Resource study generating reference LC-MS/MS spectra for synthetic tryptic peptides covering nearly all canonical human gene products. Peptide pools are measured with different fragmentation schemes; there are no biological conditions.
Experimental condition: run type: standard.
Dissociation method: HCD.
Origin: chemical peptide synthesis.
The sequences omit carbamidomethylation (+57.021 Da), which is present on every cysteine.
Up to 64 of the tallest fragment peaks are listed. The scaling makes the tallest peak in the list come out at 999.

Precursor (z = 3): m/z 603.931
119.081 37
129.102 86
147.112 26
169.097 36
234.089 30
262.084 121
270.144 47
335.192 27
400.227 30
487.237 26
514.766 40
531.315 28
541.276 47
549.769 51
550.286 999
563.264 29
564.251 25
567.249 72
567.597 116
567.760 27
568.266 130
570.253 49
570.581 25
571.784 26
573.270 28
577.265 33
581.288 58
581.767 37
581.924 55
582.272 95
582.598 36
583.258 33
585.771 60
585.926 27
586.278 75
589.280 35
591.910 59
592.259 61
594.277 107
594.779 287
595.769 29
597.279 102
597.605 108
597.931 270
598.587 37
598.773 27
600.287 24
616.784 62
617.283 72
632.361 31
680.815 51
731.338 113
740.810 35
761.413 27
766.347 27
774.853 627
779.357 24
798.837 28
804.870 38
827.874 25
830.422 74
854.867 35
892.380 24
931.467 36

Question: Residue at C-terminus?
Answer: Arginine [R].

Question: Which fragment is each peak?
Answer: 234.089 (a2), 262.084 (b2), 400.227 (y4), 487.237 (y9++), 567.249 (y10++), 597.931 (precursor-H2O+++), 616.784 (y11++), 617.283 (y6), 680.815 (y12++), 731.338 (y13++), 766.347 (y14-NH3++), 774.853 (y14++), 854.867 (y15++)

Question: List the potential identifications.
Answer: TCSTQVCREAGCPAGR [0.99]

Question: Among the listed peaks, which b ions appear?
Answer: b2.

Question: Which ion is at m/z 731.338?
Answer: Peak m/z 731.338 -> y13++: the last 13 residues (TQVCREAGCPAGR), charge 2+.